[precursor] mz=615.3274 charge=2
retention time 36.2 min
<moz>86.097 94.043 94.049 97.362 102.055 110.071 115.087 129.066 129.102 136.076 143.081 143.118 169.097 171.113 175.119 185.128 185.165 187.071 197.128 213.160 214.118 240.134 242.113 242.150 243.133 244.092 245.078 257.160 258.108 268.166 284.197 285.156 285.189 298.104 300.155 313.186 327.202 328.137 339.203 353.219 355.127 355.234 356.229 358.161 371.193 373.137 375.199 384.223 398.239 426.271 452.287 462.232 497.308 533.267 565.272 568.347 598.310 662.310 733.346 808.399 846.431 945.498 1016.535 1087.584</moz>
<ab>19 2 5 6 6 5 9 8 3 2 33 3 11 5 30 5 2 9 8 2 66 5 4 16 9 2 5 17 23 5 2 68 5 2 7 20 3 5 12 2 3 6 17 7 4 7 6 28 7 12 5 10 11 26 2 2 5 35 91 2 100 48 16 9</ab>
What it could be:
  AAAAVLAEASAER, 0.99
Molecular formula: C51H88N16O19 | Theoretical neutral mass: 1228.6412 Da | Error: -0.7 ppm | Explained intensity: 77% | Observed mass: 1228.640 Da
Assigned peaks: 175.119 (y1), 375.199 (y3), 462.232 (y4), 533.267 (y5), 662.310 (y6), 733.346 (y7), 846.431 (y8), 945.498 (y9), 1016.535 (y10), 143.081 (b2), 214.118 (b3), 285.156 (b4), 384.223 (b5), 497.308 (b6), 568.347 (b7), 115.087 (a2), 257.160 (a4), 356.229 (a5), 143.118 (int AV-CO), 171.113 (int AV), 185.128 (int LA), 185.165 (int VL-CO), 213.160 (int VL), 242.150 (int AAV), 284.197 (int AVL), 313.186 (int AAAV), 355.234 (int AAVL), 86.097 (L/I immonium), 102.055 (E immonium)

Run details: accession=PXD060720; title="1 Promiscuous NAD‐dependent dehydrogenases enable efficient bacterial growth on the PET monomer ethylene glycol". Derived from Paracoccus denitrificans SD1. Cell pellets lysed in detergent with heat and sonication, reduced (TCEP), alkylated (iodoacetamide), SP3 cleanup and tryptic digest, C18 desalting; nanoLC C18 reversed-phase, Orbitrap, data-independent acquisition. Conditions of this sample: material: cells. Protease used: trypsin. Run on Orbitrap Exploris 480, fragmented with HCD.